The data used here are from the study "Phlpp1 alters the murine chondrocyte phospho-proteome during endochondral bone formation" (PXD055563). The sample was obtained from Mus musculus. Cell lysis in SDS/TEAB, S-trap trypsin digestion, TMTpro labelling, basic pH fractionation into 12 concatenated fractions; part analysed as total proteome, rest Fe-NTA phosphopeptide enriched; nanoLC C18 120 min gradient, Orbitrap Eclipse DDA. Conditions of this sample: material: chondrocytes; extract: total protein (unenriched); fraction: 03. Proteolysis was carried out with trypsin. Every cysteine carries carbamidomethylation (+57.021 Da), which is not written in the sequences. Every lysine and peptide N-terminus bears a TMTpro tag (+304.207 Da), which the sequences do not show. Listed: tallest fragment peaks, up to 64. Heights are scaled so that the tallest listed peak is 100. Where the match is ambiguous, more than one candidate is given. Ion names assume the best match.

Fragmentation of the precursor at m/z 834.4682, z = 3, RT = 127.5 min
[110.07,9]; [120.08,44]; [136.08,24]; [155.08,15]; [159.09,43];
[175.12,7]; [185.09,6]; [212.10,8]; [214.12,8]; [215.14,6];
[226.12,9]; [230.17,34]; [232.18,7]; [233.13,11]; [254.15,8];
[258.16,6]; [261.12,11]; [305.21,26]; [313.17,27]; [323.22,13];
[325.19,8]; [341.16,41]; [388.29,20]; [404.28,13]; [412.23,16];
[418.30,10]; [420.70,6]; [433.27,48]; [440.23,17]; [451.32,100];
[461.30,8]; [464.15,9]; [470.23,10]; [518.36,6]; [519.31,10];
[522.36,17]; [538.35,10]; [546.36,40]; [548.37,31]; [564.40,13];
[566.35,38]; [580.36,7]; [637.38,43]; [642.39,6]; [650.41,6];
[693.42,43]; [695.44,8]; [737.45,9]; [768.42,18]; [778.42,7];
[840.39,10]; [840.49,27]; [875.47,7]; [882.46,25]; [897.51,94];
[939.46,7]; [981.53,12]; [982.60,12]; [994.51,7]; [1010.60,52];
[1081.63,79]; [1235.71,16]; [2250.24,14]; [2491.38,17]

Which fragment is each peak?
* 120.08 = F immonium
* 155.08 = internal PG
* 159.09 = W immonium
* 214.12 = internal VN
* 226.12 = internal APG
* 305.21 = tag ion
* 341.16 = internal PGW
* 433.27 = b1
* 440.23 = internal PGWV
* 451.32 = y1
* 518.36 = a2
* 546.36 = b2
* 566.35 = y2
* 637.38 = y3
* 693.42 = b3
* 768.42 = y4
* 840.49 = b4
* 882.46 = y5
* 897.51 = b5
* 981.53 = y6
* 982.60 = a6
* 1010.60 = b6
* 1081.63 = b7
* 1235.71 = b9

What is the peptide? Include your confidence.
QIFFGLAPGWVVNMADK [high]